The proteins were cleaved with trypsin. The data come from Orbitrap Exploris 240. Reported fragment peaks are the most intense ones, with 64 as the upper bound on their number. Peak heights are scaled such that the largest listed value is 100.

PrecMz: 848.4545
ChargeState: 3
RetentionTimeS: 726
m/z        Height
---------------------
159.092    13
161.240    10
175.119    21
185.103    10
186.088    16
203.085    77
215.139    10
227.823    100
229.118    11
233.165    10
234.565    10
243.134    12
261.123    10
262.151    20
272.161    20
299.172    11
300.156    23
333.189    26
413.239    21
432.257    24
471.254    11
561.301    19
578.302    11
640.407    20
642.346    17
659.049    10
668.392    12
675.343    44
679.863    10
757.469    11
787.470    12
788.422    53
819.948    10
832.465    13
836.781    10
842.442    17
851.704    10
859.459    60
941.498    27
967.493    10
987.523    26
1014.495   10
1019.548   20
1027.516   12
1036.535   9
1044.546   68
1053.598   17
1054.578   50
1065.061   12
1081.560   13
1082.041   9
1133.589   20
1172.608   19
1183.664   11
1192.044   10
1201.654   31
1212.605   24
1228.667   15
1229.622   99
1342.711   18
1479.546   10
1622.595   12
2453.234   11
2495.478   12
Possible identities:
1. ADLLKVN(deam)GEIFIGQGQALNEVASR, very likely
Elemental formula: C111H183N31O37
Theoretical neutral mass: 2542.3391 Da
Intensity explained: 59%
Cleavages seen: 18 of 23
Ions assigned: 175.119 y1; 186.088 internal GQ; 215.139 internal EI-CO; 229.118 internal DL; 243.134 internal EI; 262.151 y2; 272.161 a3; 299.172 internal IGQ; 300.156 b3; 333.189 y3; 413.239 b4; 432.257 y4; 471.254 b9 2+; 561.301 y5; 640.407 b6; 675.343 y6; 788.422 y7; 842.442 precursor-H2O 3+; 859.459 y8; 941.498 b9; 987.523 y9; 1027.516 y10-NH3; 1044.546 y10; 1054.578 b10; 1172.608 y11; 1201.654 b11; 1212.605 y12-NH3; 1229.622 y12; 1342.711 y13